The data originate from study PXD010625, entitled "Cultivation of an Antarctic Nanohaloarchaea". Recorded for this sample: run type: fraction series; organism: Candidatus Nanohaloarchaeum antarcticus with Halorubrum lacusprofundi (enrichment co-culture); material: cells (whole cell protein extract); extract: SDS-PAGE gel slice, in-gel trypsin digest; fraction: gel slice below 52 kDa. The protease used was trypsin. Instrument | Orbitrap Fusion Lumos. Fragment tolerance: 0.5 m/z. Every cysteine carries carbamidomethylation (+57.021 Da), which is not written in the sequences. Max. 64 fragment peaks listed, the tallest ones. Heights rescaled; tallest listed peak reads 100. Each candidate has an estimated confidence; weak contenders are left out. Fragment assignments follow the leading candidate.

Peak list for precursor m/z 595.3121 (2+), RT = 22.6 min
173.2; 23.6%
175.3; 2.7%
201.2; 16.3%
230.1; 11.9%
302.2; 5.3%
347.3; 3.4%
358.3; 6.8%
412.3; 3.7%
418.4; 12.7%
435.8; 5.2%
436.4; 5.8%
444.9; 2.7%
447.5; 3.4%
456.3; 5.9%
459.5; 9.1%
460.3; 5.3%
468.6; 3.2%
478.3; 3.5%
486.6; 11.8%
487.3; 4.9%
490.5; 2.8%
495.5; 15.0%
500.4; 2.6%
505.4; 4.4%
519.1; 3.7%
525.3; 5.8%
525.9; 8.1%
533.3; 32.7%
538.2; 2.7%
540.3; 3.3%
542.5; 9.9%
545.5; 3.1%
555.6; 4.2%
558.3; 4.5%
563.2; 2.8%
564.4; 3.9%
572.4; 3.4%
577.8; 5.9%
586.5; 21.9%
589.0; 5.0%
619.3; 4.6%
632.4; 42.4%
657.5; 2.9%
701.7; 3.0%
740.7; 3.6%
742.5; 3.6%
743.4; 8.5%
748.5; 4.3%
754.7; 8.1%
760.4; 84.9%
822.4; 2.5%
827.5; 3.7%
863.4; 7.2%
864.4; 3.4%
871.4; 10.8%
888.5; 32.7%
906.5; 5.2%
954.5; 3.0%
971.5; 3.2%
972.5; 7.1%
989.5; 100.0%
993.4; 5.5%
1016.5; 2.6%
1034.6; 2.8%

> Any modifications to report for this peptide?
No modification to report.

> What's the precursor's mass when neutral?
1188.610 Da, calculated as (m/z − 1.00728) × 2.

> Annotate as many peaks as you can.
175.3 (y1); 347.3 (y3); 418.4 (y4); 533.3 (y5); 632.4 (y6); 760.4 (y7); 888.5 (y8); 989.5 (y9); 495.5 (y9(2+)); 201.2 (b2); 302.2 (b3); 558.3 (b5); 657.5 (b6); 742.5 (y7-18); 743.4 (y7-17); 871.4 (y8-17); 971.5 (y9-18); 972.5 (y9-17); 412.3 (b4-18); 540.3 (b5-18); 173.2 (a2); 586.5 (precursor-18(2+))

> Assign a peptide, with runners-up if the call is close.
{"TVTQQVDATAR": 0.99}

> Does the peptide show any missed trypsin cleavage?
None.

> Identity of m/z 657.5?
At m/z 657.5: b6, corresponding to the first 6 residues (TVTQQV), charge 1+.